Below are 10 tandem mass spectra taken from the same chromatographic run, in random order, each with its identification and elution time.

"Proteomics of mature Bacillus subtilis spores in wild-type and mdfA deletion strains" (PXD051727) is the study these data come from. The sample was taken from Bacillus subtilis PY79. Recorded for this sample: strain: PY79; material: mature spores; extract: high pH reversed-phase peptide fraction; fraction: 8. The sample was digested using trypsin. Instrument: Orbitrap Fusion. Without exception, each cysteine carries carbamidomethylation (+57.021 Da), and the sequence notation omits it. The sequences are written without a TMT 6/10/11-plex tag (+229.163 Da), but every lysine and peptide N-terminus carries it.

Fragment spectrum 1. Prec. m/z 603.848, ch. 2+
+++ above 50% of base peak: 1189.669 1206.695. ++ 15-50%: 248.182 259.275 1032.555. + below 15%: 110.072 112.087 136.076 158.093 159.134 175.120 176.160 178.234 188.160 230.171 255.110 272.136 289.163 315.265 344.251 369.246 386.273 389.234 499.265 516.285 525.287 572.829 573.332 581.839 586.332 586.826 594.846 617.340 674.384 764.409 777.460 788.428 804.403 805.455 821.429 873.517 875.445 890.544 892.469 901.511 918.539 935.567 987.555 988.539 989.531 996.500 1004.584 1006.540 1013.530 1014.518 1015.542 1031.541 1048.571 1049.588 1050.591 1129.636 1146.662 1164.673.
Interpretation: RGFTNINR [confident]
Peak assignments: 175.120 = y1 | 289.163 = y2 | 617.340 = y5 | 764.409 = y6 | 821.429 = y7 | 386.273 = b1 | 805.455 = b5 | 918.539 = b6 | 158.093 = y1-NH3 | 272.136 = y2-NH3 | 499.265 = y4-NH3 | 804.403 = y7-NH3 | 573.332 = b3-NH3 | 674.384 = b4-NH3 | 788.428 = b5-NH3 | 901.511 = b6-NH3 | 777.460 = a5 | 890.544 = a6 | 594.846 = parent-H2O++ | 1206.695 = parent | 112.087 = imm R-NH3 | 230.171 = whole tag
Recorded at 23.1 min

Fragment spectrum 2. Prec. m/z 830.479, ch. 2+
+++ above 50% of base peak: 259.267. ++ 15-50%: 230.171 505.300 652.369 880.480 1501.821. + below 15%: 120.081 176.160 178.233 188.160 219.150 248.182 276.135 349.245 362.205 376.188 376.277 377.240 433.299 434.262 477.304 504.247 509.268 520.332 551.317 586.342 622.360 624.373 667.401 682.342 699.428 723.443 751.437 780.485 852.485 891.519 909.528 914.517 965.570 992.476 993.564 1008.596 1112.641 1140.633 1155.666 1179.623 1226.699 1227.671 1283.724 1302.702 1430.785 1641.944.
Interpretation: FGAFVEIFSGK [confident]
Peak assignments: 376.277 = y1 | 433.299 = y2 | 520.332 = y3 | 667.401 = y4 | 780.485 = y5 | 909.528 = y6 | 1008.596 = y7 | 1155.666 = y8 | 1226.699 = y9 | 1283.724 = y10 | 377.240 = b1 | 434.262 = b2 | 505.300 = b3 | 652.369 = b4 | 751.437 = b5 | 880.480 = b6 | 993.564 = b7 | 1140.633 = b8 | 1227.671 = b9 | 891.519 = y6-H2O | 349.245 = a1 | 477.304 = a3 | 624.373 = a4 | 723.443 = a5 | 852.485 = a6 | 965.570 = a7 | 1112.641 = a8 | 276.135 = internal GAF | 376.188 = internal FVE | 120.081 = imm F | 230.171 = whole tag
Recorded at 105.9 min

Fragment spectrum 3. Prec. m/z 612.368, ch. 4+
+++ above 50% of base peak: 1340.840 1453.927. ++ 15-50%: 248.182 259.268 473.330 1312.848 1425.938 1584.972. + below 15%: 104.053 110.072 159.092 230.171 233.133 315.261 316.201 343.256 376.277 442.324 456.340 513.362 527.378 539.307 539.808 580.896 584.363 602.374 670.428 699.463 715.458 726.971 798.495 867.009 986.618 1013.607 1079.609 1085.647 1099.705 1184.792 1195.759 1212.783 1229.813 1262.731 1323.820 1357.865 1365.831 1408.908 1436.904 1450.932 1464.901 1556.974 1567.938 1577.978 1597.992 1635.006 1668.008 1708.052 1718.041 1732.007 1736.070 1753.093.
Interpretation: KRNEILQLMM(+15.99)IEPK [fairly confident] / KRNEILQLM(+15.99)MIEPK [doubtful]
The peaks do not settle the modification site.
Peak assignments (top candidate): 376.277 = y1 | 473.330 = y2 | 602.374 = y3 | 715.458 = y4 | 986.618 = b4 | 1099.705 = b5 | 1212.783 = b6 | 1340.840 = b7 | 1453.927 = b8 | 1584.972 = b9 | 1732.007 = b10 | 584.363 = y3-H2O | 798.495 = y5-CH4SO | 1195.759 = b6-NH3 | 1323.820 = b7-NH3 | 1436.904 = b8-NH3 | 1567.938 = b9-NH3 | 1668.008 = b10-CH4SO | 1184.792 = a6 | 1312.848 = a7 | 1425.938 = a8 | 1556.974 = a9 | 104.053 = imm M | 230.171 = whole tag
Recorded at 73.3 min

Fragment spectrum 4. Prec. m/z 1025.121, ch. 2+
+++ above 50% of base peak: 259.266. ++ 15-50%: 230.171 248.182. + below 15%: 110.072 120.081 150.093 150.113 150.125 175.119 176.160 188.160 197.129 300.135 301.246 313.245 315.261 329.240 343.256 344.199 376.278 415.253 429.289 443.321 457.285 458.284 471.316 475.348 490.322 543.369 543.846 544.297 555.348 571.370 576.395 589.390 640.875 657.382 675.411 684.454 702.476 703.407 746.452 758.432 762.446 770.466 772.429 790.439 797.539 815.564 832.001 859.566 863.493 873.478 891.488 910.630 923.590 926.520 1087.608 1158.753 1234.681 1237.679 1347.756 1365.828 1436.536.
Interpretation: LQTMSTPVFLIVNK [fairly confident]
Peak assignments: 376.278 = y1 | 490.322 = y2 | 589.390 = y3 | 702.476 = y4 | 815.564 = y5 | 1158.753 = y8 | 343.256 = b1 | 471.316 = b2 | 703.407 = b4 | 790.439 = b5 | 891.488 = b6 | 1087.608 = b8 | 1234.681 = b9 | 1347.756 = b10 | 571.370 = y8-NH3++ | 772.429 = b5-H2O | 873.478 = b6-H2O | 315.261 = a1 | 443.321 = a2 | 675.411 = a4 | 762.446 = a5 | 863.493 = a6 | 344.199 = internal PVF | 457.285 = internal PVFL | 120.081 = imm F | 230.171 = whole tag
Recorded at 97.0 min

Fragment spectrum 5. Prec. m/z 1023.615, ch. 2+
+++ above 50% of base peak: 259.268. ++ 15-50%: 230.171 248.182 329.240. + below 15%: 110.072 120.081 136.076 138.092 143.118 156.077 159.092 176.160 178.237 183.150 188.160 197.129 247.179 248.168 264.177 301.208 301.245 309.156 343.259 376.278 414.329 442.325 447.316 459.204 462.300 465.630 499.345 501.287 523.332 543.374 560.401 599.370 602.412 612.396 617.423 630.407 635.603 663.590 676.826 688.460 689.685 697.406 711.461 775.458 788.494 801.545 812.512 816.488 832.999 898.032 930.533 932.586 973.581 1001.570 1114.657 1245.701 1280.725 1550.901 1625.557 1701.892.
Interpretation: VLTSWNALMIAGLAK [confident]
Peak assignments: 376.278 = y1 | 447.316 = y2 | 560.401 = y3 | 617.423 = y4 | 688.460 = y5 | 801.545 = y6 | 932.586 = y7 | 329.240 = b1 | 442.325 = b2 | 543.374 = b3 | 630.407 = b4 | 816.488 = b5 | 930.533 = b6 | 1001.570 = b7 | 1114.657 = b8 | 1245.701 = b9 | 612.396 = b4-H2O | 301.245 = a1 | 414.329 = a2 | 602.412 = a4 | 788.494 = a5 | 459.204 = internal SWNA | 159.092 = imm W | 230.171 = whole tag
Recorded at 111.2 min

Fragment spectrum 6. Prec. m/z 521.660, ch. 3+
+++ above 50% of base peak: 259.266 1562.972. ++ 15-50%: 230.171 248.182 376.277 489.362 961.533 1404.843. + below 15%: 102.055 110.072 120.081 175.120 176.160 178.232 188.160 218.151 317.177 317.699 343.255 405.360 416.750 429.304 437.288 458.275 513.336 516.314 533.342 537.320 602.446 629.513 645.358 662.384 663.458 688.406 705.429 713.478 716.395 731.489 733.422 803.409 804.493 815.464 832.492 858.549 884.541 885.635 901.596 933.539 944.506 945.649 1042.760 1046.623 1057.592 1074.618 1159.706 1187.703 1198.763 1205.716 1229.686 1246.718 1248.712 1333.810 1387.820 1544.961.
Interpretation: FREAVEILK [confident]
Peak assignments: 376.277 = y1 | 489.362 = y2 | 602.446 = y3 | 731.489 = y4 | 901.596 = y6 | 533.342 = b2 | 662.384 = b3 | 733.422 = b4 | 832.492 = b5 | 416.750 = b5++ | 961.533 = b6 | 1074.618 = b7 | 1187.703 = b8 | 713.478 = y4-H2O | 516.314 = b2-NH3 | 645.358 = b3-NH3 | 716.395 = b4-NH3 | 815.464 = b5-NH3 | 944.506 = b6-NH3 | 1057.592 = b7-NH3 | 705.429 = a4 | 804.493 = a5 | 933.539 = a6 | 1046.623 = a7 | 1159.706 = a8 | 1562.972 = parent | 102.055 = imm E | 120.081 = imm F | 230.171 = whole tag
Recorded at 63.5 min

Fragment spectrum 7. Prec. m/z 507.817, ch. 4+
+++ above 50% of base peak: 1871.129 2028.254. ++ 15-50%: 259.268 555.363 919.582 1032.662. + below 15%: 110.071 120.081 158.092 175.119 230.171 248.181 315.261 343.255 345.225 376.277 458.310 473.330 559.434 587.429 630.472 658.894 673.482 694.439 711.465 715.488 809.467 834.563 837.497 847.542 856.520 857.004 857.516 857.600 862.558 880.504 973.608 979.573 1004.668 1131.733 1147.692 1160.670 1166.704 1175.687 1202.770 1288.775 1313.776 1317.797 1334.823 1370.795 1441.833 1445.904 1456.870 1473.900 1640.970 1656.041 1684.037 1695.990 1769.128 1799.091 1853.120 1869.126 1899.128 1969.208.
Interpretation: KAGFGLVADRPLIGR [confident]
Peak assignments: 175.119 = y1 | 345.225 = y3 | 458.310 = y4 | 555.363 = y5 | 711.465 = y6 | 1166.704 = y11 | 1313.776 = y12 | 1370.795 = y13 | 1441.833 = y14 | 587.429 = b1 | 715.488 = b3 | 862.558 = b4 | 919.582 = b5 | 1032.662 = b6 | 1131.733 = b7 | 1202.770 = b8 | 1317.797 = b9 | 1473.900 = b10 | 1684.037 = b12 | 158.092 = y1-NH3 | 694.439 = y6-NH3 | 809.467 = y7-NH3 | 880.504 = y8-NH3 | 979.573 = y9-NH3 | 1456.870 = b10-NH3 | 559.434 = a1 | 630.472 = a2 | 834.563 = a4 | 1004.668 = a6 | 1445.904 = a10 | 1656.041 = a12 | 2028.254 = parent | 120.081 = imm F | 230.171 = whole tag
Recorded at 58.8 min

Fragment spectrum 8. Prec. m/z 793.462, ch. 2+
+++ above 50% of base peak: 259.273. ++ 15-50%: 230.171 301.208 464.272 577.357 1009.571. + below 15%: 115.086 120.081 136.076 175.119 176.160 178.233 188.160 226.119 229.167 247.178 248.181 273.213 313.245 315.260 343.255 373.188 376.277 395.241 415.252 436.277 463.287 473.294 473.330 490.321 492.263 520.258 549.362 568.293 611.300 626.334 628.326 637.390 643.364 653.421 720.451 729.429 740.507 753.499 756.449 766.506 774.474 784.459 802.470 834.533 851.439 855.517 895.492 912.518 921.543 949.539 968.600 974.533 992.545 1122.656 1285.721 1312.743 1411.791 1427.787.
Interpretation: AYLPQFFNK [confident]
Peak assignments: 376.277 = y1 | 490.321 = y2 | 637.390 = y3 | 784.459 = y4 | 912.518 = y5 | 1009.571 = y6 | 1122.656 = y7 | 1285.721 = y8 | 643.364 = y8++ | 301.208 = b1 | 464.272 = b2 | 577.357 = b3 | 802.470 = b5 | 949.539 = b6 | 473.294 = y2-NH3 | 895.492 = y5-NH3 | 992.545 = y6-NH3 | 273.213 = a1 | 436.277 = a2 | 549.362 = a3 | 774.474 = a5 | 921.543 = a6 | 226.119 = internal PQ | 373.188 = internal PQF | 520.258 = internal PQFF | 120.081 = imm F | 136.076 = imm Y | 230.171 = whole tag
Likely also present: ANLDLVLVAANAKPPVCR (3+), giving 175.119 = y1 | 415.252 = b2 | 628.326 = y5 | 756.449 = b5 | 855.517 = b6 | 968.600 = b7 | 1312.743 = y10
Recorded at 79.7 min

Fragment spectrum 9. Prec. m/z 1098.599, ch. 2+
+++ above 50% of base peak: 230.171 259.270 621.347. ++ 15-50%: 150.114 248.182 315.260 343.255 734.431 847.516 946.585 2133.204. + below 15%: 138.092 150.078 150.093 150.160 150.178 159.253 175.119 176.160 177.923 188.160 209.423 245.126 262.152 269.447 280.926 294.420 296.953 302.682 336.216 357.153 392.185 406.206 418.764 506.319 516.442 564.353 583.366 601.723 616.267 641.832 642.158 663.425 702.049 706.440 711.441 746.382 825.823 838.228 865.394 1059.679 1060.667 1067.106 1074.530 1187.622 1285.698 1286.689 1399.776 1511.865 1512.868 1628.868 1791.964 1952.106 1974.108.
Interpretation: IYDLIVLNNVLGGSM(+15.99)SSR [confident]
Peak assignments: 175.119 = y1 | 262.152 = y2 | 343.255 = b1 | 506.319 = b2 | 621.347 = b3 | 734.431 = b4 | 847.516 = b5 | 946.585 = b6 | 245.126 = y2-NH3 | 746.382 = y8-CH4SO | 1285.698 = y13-CH4SO | 1511.865 = y15-CH4SO | 315.260 = a1 | 706.440 = a4 | 392.185 = internal YDL | 230.171 = whole tag | 1512.868 = y15-CH4SO M+1
Recorded at 103.9 min

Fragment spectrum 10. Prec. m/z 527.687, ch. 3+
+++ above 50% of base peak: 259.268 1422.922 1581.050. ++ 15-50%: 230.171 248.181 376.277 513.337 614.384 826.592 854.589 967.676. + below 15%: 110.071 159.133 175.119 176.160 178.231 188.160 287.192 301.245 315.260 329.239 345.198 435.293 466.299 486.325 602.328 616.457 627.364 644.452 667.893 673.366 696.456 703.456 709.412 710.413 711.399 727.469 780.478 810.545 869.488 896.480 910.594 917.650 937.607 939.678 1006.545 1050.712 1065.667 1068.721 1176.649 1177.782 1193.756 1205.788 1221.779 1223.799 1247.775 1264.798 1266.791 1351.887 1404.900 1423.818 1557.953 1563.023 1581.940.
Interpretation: GKPIITHK [confident]
Peak assignments: 376.277 = y1 | 513.337 = y2 | 614.384 = y3 | 727.469 = y4 | 937.607 = y6 | 287.192 = b1 | 644.452 = b2 | 854.589 = b4 | 967.676 = b5 | 1068.721 = b6 | 1205.788 = b7 | 1050.712 = b6-H2O | 616.457 = a2 | 826.592 = a4 | 939.678 = a5 | 1177.782 = a7 | 1581.050 = parent | 110.071 = imm H | 230.171 = whole tag
Recorded at 29.3 min